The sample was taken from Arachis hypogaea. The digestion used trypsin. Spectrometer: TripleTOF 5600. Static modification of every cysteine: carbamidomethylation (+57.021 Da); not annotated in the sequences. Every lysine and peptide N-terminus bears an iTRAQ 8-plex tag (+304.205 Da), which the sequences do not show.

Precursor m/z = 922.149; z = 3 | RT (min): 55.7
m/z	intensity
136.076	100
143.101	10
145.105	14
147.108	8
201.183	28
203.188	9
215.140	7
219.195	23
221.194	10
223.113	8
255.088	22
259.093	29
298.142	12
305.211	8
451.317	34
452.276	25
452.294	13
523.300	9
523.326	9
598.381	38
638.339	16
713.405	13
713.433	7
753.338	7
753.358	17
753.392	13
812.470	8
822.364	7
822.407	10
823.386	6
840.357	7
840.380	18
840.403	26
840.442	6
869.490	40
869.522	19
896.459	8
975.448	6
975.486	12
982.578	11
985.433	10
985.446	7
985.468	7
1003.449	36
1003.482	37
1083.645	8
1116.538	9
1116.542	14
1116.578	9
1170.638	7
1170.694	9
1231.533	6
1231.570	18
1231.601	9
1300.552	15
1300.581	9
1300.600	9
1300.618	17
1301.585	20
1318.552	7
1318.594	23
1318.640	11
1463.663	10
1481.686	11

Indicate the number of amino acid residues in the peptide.
Peptide length = 19 residues.

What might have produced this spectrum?
FADDSYIDSYISTIGVDFK [95%]

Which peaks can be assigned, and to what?
136.076 imm. Y | 869.490 y_5 | 598.381 y_2 | 1003.482 b_6 | 451.317 y_1 | 840.403 b_5 | 452.276 b_1 | 1318.594 b_9 | 1231.570 b_8 | 753.358 b_4 | 638.339 b_3 | 1116.542 b_7 | 713.405 y_3 | 1481.686 b_10 | 982.578 y_6 | 822.407 b_5-H2O | 1463.663 b_10-H2O | 1300.600 b_9-H2O | 523.326 b_2 | 305.211 tag ion | 812.470 y_4 | 1083.645 y_7 | 1170.638 y_8 | 985.446 b_6-H2O

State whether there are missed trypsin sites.
No site was missed.

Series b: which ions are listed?
b1, b2, b3, b4, b5, b6, b7, b8, b9 and b10.